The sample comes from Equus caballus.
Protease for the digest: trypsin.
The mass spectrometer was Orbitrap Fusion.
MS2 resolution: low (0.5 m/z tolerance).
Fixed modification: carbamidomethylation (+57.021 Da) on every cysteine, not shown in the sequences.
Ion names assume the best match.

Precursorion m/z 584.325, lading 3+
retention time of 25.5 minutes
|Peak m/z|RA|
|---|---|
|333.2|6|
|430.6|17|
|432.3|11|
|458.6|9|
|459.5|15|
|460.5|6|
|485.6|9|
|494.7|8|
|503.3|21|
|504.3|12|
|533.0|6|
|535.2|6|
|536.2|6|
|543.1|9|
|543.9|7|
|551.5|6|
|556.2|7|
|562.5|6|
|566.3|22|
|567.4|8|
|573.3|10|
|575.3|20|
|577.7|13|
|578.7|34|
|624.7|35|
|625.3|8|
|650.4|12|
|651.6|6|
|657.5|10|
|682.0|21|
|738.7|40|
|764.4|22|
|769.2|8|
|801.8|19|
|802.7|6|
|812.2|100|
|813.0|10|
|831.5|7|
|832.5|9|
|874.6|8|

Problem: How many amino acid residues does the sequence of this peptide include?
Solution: 16 residues.

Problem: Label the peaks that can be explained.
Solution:
333.2: y(3) +ASR
432.3: y(4) +V
503.3: y(5) +A
650.4: y(6) +F
764.4: y(7) +N
624.7: y(12) 2+
682.0: y(13) 2+ +D
738.7: y(14) 2+ +L
812.2: y(15) 2+ +F
575.3: b(5)
874.6: b(8) +GNK
625.3: b(11) 2+ +LNF
578.7: p-H2O 3+
651.6: y(6) isotope

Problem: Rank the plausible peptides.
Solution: {"KFLDAGNKLNFAVASR": 0.99}

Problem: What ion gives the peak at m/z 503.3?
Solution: Assignment for m/z 503.3: y(5), i.e. the last 5 residues (AVASR), charge 1+.

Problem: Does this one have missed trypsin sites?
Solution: 2 found, after K1 and K8.

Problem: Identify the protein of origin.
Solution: Protein disulfide-isomerase (PDIA3, A0A9L0SBW6), residues 289 to 304 (not unique: other genes encoding it, 1).

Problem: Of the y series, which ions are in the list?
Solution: y3, y4, y5, y6, y7, y12, y13, y14 and y15.